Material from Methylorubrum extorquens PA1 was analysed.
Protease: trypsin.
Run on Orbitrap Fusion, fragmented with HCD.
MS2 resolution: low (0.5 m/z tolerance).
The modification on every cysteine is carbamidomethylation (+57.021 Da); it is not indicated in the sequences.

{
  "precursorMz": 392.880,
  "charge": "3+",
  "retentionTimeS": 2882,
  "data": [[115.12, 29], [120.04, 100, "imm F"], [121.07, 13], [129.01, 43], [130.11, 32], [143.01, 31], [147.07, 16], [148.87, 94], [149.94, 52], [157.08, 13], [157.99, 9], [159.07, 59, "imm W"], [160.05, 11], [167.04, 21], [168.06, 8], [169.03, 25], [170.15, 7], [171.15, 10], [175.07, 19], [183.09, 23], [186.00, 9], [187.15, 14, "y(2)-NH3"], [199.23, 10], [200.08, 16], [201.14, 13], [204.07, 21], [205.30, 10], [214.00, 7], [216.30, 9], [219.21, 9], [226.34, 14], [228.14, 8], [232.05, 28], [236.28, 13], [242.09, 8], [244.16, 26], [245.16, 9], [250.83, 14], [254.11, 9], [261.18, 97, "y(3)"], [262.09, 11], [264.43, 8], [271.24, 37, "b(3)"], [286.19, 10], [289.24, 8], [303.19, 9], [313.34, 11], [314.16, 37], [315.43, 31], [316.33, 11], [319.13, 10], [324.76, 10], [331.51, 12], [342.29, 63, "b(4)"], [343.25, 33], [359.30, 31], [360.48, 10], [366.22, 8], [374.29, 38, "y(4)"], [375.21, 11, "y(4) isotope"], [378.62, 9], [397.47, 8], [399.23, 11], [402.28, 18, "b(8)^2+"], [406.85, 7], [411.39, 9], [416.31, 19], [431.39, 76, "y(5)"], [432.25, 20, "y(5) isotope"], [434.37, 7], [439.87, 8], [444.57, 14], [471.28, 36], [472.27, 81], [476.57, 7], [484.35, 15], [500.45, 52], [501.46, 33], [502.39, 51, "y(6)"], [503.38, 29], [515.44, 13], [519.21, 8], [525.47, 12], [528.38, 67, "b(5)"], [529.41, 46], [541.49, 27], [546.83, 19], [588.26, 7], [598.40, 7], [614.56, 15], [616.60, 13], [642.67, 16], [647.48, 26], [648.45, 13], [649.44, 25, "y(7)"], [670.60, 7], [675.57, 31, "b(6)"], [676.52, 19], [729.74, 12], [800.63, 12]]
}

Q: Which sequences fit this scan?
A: RGGAWFAGLGGK (99%)

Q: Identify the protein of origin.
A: NADH-quinone oxidoreductase subunit F (nuoF, A0AAX3WMA2), residues 223 to 234.

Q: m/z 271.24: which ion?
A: Identity of m/z 271.24: b(3) - the first 3 residues (RGG), charge 1+.

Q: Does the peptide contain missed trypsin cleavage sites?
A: Missed cleavage count: 1; located after R1.